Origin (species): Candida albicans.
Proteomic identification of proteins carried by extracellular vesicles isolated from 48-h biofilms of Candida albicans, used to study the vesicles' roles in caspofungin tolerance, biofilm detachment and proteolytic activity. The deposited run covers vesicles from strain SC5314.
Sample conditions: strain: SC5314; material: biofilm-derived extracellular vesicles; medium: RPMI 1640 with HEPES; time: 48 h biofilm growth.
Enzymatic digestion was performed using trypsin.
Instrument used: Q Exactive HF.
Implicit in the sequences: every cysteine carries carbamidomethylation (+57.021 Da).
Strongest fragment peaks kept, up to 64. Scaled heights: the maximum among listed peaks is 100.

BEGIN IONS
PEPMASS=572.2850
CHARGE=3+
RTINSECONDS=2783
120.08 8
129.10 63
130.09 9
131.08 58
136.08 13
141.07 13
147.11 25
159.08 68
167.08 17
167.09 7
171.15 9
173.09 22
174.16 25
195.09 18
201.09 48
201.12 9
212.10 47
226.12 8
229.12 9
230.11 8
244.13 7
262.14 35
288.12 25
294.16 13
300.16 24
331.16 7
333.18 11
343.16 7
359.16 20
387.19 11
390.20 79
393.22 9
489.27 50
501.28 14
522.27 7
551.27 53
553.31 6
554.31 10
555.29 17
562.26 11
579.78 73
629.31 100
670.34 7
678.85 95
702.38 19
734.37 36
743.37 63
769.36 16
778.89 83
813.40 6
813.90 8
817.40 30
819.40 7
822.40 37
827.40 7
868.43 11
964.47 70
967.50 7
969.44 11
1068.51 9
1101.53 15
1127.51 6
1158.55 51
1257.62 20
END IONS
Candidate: ASAEVVGHFDNVVGADK
Confidence: very high, 99%
Mods: none
Elemental formula: C74H115N21O26
Calculated monoisotopic mass: 1713.8322 Da
Precursor mass error: +0.6 ppm
Backbone bonds with an ion: 16 of 16
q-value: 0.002
Neutral mass: 1713.833 Da
Cleavage: one end was not made by the enzyme
Peak labels:
- 147.11: y1 +K
- 262.14: y2 +D
- 333.18: y3 +A
- 167.09: y3^2+
- 390.20: y4 +G
- 489.27: y5 +V
- 702.38: y7 +NV
- 817.40: y8 +D
- 964.47: y9 +F
- 1101.53: y10 +H
- 551.27: y10^2+
- 1158.55: y11 +G
- 579.78: y11^2+
- 1257.62: y12 +V
- 629.31: y12^2+
- 678.85: y13^2+ +V
- 743.37: y14^2+ +E
- 778.89: y15^2+ +A
- 822.40: y16^2+ +S
- 159.08: b2 +AS
- 230.11: b3 +A
- 359.16: b4 +E
- 1127.51: b11
- 129.10: y1-H2O
- 130.09: y1-NH3
- 244.13: y2-H2O
- 670.34: y13-NH3^2+
- 734.37: y14-H2O^2+
- 813.40: y16-H2O^2+
- 141.07: b2-H2O
- 212.10: b3-H2O
- 131.08: a2
- 331.16: a4
- 173.09: int AE-CO
- 195.09: int GH
- 201.09: int AE
- 201.12: int EV-CO
- 229.12: int EV
- 288.12: int SAE
- 294.16: int VGH
- 300.16: int AEV
- 343.16: int VGAD
- 387.19: int SAEV
- 393.22: int VVGH
- 120.08: F immonium
- 813.90: y16-H2O^2+ iso1